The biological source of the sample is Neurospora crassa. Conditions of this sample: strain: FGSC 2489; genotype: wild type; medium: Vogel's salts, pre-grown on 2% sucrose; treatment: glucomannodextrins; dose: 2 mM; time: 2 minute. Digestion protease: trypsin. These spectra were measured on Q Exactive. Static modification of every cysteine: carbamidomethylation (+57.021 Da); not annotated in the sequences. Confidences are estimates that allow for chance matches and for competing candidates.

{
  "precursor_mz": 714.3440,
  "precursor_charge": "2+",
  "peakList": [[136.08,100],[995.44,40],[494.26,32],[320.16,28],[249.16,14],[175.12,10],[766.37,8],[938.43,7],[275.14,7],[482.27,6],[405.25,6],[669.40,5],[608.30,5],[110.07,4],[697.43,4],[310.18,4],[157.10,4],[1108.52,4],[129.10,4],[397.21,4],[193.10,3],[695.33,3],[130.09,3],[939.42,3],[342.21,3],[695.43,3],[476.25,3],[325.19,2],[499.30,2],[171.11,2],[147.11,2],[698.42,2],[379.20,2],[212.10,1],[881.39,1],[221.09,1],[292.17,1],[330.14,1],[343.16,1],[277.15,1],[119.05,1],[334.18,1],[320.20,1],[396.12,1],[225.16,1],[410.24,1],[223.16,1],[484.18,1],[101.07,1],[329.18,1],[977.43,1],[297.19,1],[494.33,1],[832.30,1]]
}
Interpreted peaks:
147.11,y1+
310.18,y2+
397.21,y3+
494.26,y4+
608.30,y5+
695.33,y6+
766.37,y7+
881.39,y8+
938.43,y9+
995.44,y10+
1108.52,y11+
157.10,b2+
320.16,b3+
130.09,y1-NH3+
379.20,y3-H2O+
476.25,y4-H2O+
977.43,y10-H2O+
129.10,a2+
292.17,a3+
171.11,int. IG
193.10,int. GY-CO
212.10,int. NP
221.09,int. GY
249.16,int. YI-CO
277.15,int. YI
334.18,int. GYI
343.16,int. IGGD
136.08,immonium Y
Leading candidate: VGYIGGDASNPSYK - firm
Modifications: none
Elemental formula: C63H94N16O22
Calculated mass: 1426.6729 Da
Precursor mass error: +0.4 ppm
Neutral mass: 1426.673 Da
Order taken from the database: V1-G2